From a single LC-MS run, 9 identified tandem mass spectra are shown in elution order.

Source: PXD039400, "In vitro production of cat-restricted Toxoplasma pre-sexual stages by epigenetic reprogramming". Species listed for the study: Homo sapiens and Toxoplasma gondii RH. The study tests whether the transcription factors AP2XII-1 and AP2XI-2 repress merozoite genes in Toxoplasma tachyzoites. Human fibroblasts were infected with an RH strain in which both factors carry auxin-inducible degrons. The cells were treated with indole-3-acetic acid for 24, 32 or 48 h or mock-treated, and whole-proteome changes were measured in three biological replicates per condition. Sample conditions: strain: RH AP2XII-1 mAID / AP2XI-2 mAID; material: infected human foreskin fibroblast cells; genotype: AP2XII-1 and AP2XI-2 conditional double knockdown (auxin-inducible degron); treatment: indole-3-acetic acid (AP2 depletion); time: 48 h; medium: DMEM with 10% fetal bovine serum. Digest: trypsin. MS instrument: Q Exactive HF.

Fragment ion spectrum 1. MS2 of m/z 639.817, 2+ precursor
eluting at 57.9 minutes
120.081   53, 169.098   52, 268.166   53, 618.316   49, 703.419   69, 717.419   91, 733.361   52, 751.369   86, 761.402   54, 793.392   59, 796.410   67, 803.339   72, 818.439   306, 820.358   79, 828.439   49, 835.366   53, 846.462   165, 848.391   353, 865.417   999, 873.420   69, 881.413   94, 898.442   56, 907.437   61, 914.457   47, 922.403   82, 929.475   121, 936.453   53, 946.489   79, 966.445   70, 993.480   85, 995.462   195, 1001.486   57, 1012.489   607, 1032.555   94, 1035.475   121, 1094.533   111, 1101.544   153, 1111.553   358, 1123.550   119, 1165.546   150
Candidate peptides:
1. IGDM[+15.9949]EEALSAVK	fairly confident
Modifications: oxidation on M4
Elemental formula: C53H91N13O21S
Bonds covered: 4 of 11
Observed mass: 1277.619 Da
What each peak is: y7 = 717.419, y8 = 846.462, y9 = 993.480, y11 = 1165.546, y8-H2O = 828.439, y11-CH4SO = 1101.544

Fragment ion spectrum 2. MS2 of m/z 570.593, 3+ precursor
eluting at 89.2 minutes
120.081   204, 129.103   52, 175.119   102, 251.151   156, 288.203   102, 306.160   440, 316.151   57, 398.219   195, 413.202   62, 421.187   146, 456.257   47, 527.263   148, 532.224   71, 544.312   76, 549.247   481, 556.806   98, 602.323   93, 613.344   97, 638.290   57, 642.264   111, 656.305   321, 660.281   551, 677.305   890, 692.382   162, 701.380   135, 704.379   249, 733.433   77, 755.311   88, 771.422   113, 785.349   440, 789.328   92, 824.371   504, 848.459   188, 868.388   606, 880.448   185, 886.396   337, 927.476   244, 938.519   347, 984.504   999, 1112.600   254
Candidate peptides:
1. LHFEEETFQQDMR	confident
Modifications: none
Elemental formula: C74H108N20O25S
Bonds covered: 11 of 12
Observed mass: 1708.757 Da
What each peak is: y1 = 175.119, y2 = 306.160, y3 = 421.187, y4 = 549.247, y5 = 677.305, y6 = 824.371, b2 = 251.151, b3 = 398.219, b4 = 527.263, b5 = 656.305, b6 = 785.349, b7 = 886.396, y4-NH3 = 532.224, y5-NH3 = 660.281, b5-H2O = 638.290, b7-H2O = 868.388, imm F = 120.081

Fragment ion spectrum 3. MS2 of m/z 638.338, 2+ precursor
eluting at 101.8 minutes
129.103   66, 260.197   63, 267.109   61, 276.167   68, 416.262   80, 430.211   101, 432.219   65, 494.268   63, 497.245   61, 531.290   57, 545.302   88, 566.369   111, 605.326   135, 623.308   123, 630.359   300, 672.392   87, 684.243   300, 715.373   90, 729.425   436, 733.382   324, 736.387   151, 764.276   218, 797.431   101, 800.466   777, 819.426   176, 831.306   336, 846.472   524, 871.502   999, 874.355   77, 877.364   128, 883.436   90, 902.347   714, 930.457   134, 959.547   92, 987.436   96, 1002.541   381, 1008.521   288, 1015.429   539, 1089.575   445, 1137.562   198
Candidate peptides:
1. ANSMAAVVDQIR picked at isotope +1	fairly confident
Modifications: none
Elemental formula: C52H91N17O18S
Bonds covered: 8 of 11
Observed mass: 1274.661 Da (M+1 peak)
What each peak is: y3 = 416.262, y4 = 531.290, y5 = 630.359, y6 = 729.425, y7 = 800.466, y8 = 871.502, y9 = 1002.541, y10 = 1089.575
Another precursor seems to contribute: AGKPVIC[+57.0215]ATQM[+15.9949]LESM[+15.9949]IK, charge 3, m/z 636.99; its peaks: y2 = 260.197, y4 = 494.268, b6 = 566.369, y5 = 623.308, y6 = 736.387, b8 = 797.431

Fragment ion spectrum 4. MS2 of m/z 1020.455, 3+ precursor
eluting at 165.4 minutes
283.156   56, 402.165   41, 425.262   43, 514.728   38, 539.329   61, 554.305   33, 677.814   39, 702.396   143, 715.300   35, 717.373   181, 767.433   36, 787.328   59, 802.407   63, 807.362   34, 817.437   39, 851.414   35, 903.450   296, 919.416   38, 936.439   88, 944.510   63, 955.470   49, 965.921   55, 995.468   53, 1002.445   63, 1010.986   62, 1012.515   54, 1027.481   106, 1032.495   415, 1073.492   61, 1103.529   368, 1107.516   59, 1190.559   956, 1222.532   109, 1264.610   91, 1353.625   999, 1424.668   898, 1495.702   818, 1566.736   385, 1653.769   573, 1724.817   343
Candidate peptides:
1. AAVQSAAC[+57.0215]DSTSADASAAAYSAEWYEHLR	fairly confident
Modifications: carbamidomethylation on C8
Elemental formula: C129H191N37O48S
Bonds covered: 13 of 28
Observed mass: 3058.343 Da
What each peak is: y3 = 425.262, y4 = 554.305, y5 = 717.373, y6 = 903.450, y7 = 1032.495, y8 = 1103.529, y9 = 1190.559, y10 = 1353.625, y11 = 1424.668, y12 = 1495.702, y13 = 1566.736, y14 = 1653.769, y15 = 1724.817

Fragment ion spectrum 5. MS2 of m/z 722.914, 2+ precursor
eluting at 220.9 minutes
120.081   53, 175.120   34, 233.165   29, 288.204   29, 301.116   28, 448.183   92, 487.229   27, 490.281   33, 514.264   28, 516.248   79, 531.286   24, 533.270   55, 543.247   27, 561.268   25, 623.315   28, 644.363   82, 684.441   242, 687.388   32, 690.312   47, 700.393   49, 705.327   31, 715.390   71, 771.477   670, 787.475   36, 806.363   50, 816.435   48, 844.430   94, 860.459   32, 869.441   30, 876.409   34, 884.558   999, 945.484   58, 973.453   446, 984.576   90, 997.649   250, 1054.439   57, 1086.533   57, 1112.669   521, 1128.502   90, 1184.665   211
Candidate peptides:
1. FLAENDLQLIIR	fairly confident
Modifications: none
Elemental formula: C66H109N17O19
Bonds covered: 4 of 11
Observed mass: 1443.813 Da
What each peak is: y1 = 175.120, y2 = 288.204, y10 = 1184.665, b6 = 690.312, a2 = 233.165, imm F = 120.081

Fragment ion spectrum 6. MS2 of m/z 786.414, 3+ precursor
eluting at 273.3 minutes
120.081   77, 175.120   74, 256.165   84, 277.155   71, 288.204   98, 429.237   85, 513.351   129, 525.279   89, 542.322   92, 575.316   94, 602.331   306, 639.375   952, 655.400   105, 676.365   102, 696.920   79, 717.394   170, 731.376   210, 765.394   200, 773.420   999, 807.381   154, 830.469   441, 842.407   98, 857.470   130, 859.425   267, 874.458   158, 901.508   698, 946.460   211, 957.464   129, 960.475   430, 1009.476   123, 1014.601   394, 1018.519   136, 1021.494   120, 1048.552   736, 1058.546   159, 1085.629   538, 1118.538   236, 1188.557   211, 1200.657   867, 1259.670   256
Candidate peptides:
1. ILSDLLIDVEQSATQEGAEGIR	fairly confident
Modifications: none
Elemental formula: C100H169N27O38
Bonds covered: 10 of 21
Observed mass: 2356.220 Da
What each peak is: y1 = 175.120, y2 = 288.204, y6 = 602.331, y7 = 731.376, y8 = 859.425, y9 = 960.475, y11 = 1118.538, b4 = 429.237, b5 = 542.322, b6 = 655.400, y8-NH3 = 842.407
Another precursor seems to contribute: AALLDALALNDSLLR, charge 2, m/z 784.96; its peaks: b3 = 256.165, y6 = 717.394, y8 = 901.508, y9 = 1014.601, y10 = 1085.629, y11 = 1200.657

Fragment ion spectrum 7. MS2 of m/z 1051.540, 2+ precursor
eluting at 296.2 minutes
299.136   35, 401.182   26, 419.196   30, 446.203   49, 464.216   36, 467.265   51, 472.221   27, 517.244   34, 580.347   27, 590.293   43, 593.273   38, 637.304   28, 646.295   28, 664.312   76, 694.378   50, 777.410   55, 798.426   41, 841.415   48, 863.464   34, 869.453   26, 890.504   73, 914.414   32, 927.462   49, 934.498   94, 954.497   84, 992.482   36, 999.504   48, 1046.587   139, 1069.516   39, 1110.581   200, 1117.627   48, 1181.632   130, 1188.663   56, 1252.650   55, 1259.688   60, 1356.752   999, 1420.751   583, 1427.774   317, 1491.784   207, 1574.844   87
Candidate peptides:
1. TGSAFFAPAAAGVLM[+15.9949]AEAYLK	fairly confident
Modifications: oxidation on M15
Elemental formula: C97H148N22O28S
Bonds covered: 9 of 20
Observed mass: 2101.065 Da
What each peak is: y6 = 694.378, y7 = 841.415, y8 = 954.497, y10 = 1110.581, y11 = 1181.632, y12 = 1252.650, y14 = 1420.751, y15 = 1491.784, b5 = 464.216, b11 = 992.482, y7-CH4SO = 777.410, y8-CH4SO = 890.504, y10-CH4SO = 1046.587, y11-CH4SO = 1117.627, y12-CH4SO = 1188.663, y14-CH4SO = 1356.752, b4-H2O = 299.136, b5-H2O = 446.203, b6-H2O = 593.273, b7-H2O = 664.312, int. PAAAGV = 467.265

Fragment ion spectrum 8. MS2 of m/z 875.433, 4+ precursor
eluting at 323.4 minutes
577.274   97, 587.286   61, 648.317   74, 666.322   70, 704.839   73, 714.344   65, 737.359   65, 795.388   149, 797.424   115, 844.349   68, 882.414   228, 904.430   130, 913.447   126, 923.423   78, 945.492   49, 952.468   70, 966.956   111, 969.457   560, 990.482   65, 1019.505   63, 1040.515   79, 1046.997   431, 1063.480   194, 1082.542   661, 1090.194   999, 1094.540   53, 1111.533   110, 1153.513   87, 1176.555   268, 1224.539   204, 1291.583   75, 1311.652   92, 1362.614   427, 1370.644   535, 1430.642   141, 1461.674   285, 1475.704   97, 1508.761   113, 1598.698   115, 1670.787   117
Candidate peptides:
1. ATQDIHAADTEAIAVYHVADIGEYLREEADLV	fairly confident
Modifications: none
Elemental formula: C153H236N40O54
Bonds covered: 10 of 31
Observed mass: 3497.703 Da
What each peak is: b6 = 666.322, b7 = 737.359, b9 = 923.423, b11 = 1153.513, b12 = 1224.539, b14++ = 704.839, b16 = 1670.787, b17++ = 904.430, b20++ = 1046.997, b30+++ = 1090.194, b6-H2O = 648.317, b21-H2O++ = 1094.540

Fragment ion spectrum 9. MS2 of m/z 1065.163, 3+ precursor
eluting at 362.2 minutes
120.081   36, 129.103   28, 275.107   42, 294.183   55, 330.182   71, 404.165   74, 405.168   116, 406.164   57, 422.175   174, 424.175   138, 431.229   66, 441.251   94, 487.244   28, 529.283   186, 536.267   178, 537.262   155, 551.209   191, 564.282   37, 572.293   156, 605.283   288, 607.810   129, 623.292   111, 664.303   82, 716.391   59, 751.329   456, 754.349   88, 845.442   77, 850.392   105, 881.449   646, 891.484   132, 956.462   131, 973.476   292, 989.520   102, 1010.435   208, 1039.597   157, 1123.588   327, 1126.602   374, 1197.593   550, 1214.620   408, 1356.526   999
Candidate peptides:
1. QPHALPAEEVAAYFLSLGC[+57.0215]EC[+57.0215]VSLC[+57.0215]DEK	fairly confident
Modifications: carbamidomethylation on C19, carbamidomethylation on C21 and carbamidomethylation on C25
Elemental formula: C138H213N35O46S3
Bonds covered: 9 of 27
Observed mass: 3192.467 Da
What each peak is: y4 = 551.209, y5 = 664.303, y6 = 751.329, y7 = 850.392, y8 = 1010.435, y11 = 1356.526, b9 = 973.476, b9++ = 487.244, b11++ = 572.293, b12 = 1214.620, b12++ = 607.810, y1-H2O = 129.103, b5-H2O = 529.283, b9-NH3 = 956.462, b12-NH3 = 1197.593, imm F = 120.081